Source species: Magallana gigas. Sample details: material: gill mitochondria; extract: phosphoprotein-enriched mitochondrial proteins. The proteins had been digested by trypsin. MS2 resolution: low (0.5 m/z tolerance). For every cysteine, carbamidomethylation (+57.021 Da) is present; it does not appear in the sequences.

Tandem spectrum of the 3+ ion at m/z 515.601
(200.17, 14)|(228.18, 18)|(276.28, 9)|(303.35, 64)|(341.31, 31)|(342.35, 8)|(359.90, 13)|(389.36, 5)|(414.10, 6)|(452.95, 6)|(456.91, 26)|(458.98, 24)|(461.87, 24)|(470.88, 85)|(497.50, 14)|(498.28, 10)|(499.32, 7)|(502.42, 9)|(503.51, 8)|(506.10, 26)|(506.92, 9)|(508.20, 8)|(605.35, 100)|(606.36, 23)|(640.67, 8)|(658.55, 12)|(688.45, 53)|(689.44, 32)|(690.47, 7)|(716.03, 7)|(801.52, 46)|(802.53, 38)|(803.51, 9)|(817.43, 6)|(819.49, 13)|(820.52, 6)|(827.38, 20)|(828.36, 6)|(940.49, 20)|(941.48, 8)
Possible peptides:
  TYKTEGFLPFWR, very likely
Bonds covered: 4 of 11
Measured neutral mass: 1543.781 Da
Annotated peaks: 303.35 is y4^2 | 359.90 is y5^2 | 414.10 is b7^2 | 452.95 is y7-18^2 | 461.87 is y7^2 or b8-18^2 | 470.88 is b8^2 | 508.20 is y3 | 605.35 is y4 | 606.36 is y4 isotope | 640.67 is y10^2 | 827.38 is b7 | 828.36 is b7 isotope | 940.49 is b8 | 941.48 is b8 isotope